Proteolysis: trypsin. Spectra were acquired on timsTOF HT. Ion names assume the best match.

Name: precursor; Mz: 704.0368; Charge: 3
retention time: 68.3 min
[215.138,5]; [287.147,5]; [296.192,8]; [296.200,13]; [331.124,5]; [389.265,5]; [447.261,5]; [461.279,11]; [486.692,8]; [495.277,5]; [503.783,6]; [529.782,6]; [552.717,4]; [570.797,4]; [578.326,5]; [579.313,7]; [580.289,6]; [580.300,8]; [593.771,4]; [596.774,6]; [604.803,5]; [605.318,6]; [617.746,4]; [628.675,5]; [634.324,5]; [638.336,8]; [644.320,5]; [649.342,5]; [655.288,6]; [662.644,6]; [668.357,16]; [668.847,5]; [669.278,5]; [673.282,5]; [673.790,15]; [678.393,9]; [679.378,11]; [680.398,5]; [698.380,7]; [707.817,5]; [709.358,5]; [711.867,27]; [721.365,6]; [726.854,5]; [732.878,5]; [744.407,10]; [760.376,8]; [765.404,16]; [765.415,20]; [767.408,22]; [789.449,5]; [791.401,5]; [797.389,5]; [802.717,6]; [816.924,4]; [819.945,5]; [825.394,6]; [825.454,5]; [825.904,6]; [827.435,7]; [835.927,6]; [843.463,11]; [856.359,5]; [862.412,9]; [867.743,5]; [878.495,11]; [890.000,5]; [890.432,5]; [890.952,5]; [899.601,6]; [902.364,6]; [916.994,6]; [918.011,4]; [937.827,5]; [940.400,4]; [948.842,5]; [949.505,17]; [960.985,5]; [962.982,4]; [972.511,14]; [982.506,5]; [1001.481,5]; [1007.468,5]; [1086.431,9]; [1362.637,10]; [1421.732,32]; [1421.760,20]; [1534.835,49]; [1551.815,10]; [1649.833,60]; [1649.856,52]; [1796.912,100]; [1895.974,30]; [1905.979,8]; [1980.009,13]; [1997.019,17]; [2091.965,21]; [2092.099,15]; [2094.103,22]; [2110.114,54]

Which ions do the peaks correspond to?
y7 789.449, y13 1421.732, y14 1534.835, y15 1649.856, y16 1796.912, y17 1895.974, y18 1997.019, b2 215.138, b4 461.279, b13^2 711.867, b18^2 982.506, y15-NH3^2 816.924, y18-NH3 1980.009, b3-H2O 296.200, b10-NH3^2 529.782, b11-NH3^2 579.313, p-NH3^3 698.380, p 2110.114

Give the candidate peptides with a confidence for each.
1. LTVFDISGKNVM(ox)TQNVTVK [90%]

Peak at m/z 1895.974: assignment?
m/z 1895.974 is due to y17, that is, the last 17 residues (VFDISGKNVMTQNVTVK), charge 1+.

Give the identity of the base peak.
m/z 1796.912 is labelled y16, which refers to the last 16 residues (FDISGKNVMTQNVTVK), charge 1+.

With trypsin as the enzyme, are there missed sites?
Missed cleavage count: 1; located after K9.

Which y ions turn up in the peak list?
y7, y13, y14, y15, y16, y17 and y18.